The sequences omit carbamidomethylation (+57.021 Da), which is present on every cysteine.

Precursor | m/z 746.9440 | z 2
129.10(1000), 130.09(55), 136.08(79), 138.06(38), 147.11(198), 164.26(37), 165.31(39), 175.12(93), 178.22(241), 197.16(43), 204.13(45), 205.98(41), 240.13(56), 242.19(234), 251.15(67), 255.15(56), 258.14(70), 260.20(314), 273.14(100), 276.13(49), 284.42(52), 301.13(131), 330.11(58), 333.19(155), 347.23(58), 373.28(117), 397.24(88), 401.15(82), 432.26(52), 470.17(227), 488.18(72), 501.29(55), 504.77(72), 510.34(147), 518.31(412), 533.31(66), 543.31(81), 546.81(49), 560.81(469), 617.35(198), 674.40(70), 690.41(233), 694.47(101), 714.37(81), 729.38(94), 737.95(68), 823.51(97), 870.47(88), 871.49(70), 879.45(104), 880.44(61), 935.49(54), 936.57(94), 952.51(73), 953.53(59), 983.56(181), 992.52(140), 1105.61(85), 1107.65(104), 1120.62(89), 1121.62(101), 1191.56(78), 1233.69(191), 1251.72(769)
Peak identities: {"y_1-H2O": 129.10, "y_1-NH3": 130.09, "y_1": 147.11, "b_2": 242.19, "int. IH": 251.15, "y_2": 260.20, "y_3": 373.28, "y_4": 510.34, "b_11^2": 560.81, "b_12^2": 617.35, "y_13^2": 690.41, "y_6": 694.47, "prec-H2O^2": 737.95, "y_7": 823.51, "b_9": 870.47, "y_8": 936.57, "b_10": 983.56, "y_10": 1107.65, "b_11": 1120.62, "b_11+i": 1121.62, "b_12": 1233.69, "y_12": 1251.72}
Leading candidate: LKGSGNLEAIHIIK (99%)
PTMs: none
Formula: C67H117N19O19
Error: -2.6 ppm
Bonds covered: 11 of 13
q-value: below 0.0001
Neutral mass: 1491.873 Da
Residues whose order the peaks leave open: G3-S4, G5-N6

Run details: organism=Homo sapiens. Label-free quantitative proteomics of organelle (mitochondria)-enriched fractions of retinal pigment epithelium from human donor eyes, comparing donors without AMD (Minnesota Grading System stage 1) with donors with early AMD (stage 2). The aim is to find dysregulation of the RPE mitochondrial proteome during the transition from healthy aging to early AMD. The sample: material: retinal pigment epithelium, organelle-enriched fraction; clinical group: early AMD (Minnesota Grading System stage 2). Digestion enzyme: trypsin. Spectrometer: Orbitrap Fusion Lumos.